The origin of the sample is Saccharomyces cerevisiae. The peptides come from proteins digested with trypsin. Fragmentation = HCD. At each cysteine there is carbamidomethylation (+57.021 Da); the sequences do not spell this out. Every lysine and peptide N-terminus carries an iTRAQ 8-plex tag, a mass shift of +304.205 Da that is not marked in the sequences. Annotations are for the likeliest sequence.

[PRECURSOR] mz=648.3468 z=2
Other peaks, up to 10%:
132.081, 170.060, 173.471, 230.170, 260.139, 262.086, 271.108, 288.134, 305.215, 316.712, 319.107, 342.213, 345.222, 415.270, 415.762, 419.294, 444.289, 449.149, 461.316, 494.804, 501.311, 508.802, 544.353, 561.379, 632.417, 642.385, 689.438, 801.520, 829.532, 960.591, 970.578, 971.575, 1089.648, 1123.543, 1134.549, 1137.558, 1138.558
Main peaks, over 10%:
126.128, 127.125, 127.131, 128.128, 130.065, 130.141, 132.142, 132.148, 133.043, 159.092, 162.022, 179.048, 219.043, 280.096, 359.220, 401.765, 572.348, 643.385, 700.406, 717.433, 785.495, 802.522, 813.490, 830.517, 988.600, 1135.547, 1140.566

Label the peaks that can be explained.
179.048 y(1)+ +C, 280.096 y(2)+ +T, 461.316 b(1)+ +R, 717.433 b(5)+, 359.220 b(5)++, 830.517 b(6)+ +I, 415.762 b(6)++, 508.802 b(7)++ +W, 262.086 y(2)-H2O+, 501.311 b(2)-NH3+, 572.348 b(3)-NH3+, 643.385 b(4)-NH3+, 700.406 b(5)-NH3+, 813.490 b(6)-NH3+, 561.379 a(3)+, 689.438 a(5)+, 802.522 a(6)+, 133.043 immonium C(cam), 159.092 immonium W, 305.215 whole tag

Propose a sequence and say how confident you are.
RGAAGIWTC
ID confidence: 0.99

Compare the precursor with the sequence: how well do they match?
Against the calculated m/z of 648.3452, the error is +2.4 ppm.

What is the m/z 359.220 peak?
m/z 359.220 is due to b(5)++, that is, the first 5 residues (RGAAG), charge 2+.

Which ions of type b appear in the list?
b1, b5, b6 and b7.

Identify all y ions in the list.
y1 and y2.